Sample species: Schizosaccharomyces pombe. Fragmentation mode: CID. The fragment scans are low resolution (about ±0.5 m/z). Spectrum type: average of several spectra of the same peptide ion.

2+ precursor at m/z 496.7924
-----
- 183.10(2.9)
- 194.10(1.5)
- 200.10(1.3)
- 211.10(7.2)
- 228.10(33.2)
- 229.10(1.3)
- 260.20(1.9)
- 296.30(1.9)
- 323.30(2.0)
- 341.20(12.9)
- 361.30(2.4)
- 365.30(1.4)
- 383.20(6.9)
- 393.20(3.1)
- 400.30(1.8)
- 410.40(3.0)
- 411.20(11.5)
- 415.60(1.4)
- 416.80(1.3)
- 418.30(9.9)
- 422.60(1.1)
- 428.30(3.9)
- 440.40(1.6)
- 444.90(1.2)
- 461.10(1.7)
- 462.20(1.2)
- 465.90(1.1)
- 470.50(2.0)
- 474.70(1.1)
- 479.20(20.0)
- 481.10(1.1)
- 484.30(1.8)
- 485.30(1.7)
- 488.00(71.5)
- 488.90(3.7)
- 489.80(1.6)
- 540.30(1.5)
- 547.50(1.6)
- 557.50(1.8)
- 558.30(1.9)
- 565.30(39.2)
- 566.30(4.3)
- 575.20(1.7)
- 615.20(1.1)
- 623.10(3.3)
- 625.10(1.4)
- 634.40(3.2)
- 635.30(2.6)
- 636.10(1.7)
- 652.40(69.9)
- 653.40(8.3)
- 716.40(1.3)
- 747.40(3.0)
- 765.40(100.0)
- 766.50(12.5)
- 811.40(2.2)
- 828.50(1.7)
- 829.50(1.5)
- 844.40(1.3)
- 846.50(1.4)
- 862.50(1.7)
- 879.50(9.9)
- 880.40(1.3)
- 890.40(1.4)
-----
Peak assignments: 211.10 = b2-17; 228.10 = b2; 323.30 = b3-18; 341.20 = b3; 361.30 = y3; 383.20 = y7^2; 411.20 = b4-17; 418.30 = y4; 428.30 = b4; 488.00 = precursor-18^2; 565.30 = y5; 566.30 = y5+i; 634.40 = y6-18; 652.40 = y6; 653.40 = y6+i; 747.40 = y7-18; 765.40 = y7; 766.50 = y7+i; 879.50 = y8; 880.40 = y8+i
Likeliest peptide: LNLSFGTIK 0.99
Monoisotopic mass: 991.5702 Da
Protein match: Uncharacterized protein C458.02c (SPAC458.02c, Q9P3W6)
Protein positions: 371-379